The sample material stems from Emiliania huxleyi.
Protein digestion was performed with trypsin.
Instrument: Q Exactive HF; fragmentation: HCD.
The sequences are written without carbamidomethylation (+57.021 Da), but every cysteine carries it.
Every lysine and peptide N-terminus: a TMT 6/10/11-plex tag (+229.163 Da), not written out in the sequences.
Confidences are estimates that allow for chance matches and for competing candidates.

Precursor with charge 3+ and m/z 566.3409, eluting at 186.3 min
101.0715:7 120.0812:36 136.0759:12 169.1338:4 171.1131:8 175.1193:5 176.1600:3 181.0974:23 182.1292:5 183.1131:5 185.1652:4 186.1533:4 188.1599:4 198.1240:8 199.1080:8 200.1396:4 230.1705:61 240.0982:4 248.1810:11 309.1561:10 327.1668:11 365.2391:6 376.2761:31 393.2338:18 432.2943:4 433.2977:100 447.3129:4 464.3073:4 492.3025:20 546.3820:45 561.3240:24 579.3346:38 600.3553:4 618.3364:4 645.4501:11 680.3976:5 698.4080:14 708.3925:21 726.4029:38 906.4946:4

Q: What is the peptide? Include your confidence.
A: YVSFPTQVLGK 99%

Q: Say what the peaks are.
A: 376.2761 is y(1); 433.2977 is y(2); 546.3820 is y(3); 645.4501 is y(4); 393.2338 is b(1); 492.3025 is b(2); 579.3346 is b(3); 726.4029 is b(4); 561.3240 is b(3)-H2O; 708.3925 is b(4)-H2O; 906.4946 is b(6)-H2O; 365.2391 is a(1); 464.3073 is a(2); 698.4080 is a(4); 171.1131 is internal LG; 181.0974 is internal PT-H2O; 199.1080 is internal PT; 309.1561 is internal PTQ-H2O; 327.1668 is internal PTQ; 101.0715 is immonium Q; 120.0812 is immonium F; 136.0759 is immonium Y; 230.1705 is intact tag

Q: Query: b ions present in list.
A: b1, b2, b3 and b4.

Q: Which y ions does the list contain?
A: y1, y2, y3 and y4.

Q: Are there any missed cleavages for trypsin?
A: Zero missed sites.

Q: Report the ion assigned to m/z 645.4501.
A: m/z 645.4501 is labelled y(4), which refers to the last 4 residues (VLGK), charge 1+.